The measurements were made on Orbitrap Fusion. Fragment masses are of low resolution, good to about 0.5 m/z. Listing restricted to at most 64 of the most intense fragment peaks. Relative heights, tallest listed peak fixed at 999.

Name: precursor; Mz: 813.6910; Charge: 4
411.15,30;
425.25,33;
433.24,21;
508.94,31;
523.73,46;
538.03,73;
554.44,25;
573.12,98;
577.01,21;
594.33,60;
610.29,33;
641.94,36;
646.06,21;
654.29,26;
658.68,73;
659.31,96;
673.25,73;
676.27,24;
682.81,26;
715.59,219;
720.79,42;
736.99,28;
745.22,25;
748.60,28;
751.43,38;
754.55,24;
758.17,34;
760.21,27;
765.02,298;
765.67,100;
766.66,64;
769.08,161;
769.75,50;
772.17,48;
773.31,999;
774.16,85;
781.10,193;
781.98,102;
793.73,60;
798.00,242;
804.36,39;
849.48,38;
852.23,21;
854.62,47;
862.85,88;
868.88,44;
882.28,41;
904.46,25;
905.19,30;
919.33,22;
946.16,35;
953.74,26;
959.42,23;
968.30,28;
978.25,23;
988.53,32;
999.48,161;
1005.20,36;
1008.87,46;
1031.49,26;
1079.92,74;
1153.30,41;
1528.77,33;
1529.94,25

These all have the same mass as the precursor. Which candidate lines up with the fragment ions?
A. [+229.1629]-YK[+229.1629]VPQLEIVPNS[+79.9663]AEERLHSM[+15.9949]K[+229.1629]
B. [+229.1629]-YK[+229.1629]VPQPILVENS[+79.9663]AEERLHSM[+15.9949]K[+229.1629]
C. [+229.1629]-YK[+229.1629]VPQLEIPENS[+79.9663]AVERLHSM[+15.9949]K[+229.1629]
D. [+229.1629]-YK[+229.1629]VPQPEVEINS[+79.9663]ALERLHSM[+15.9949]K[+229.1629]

Candidate A.

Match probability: 0.99
Peak identities:
y7++ 573.12
y3 610.29
b7++ 659.31
b8++ 715.59
b9++ or y11-H3PO4++ 765.02
b3 849.48
y12++ or y13-H3PO4++ 862.85
b12-H3PO4++ 905.19
y6-NH3 999.48
b14-H3PO4++ 1005.20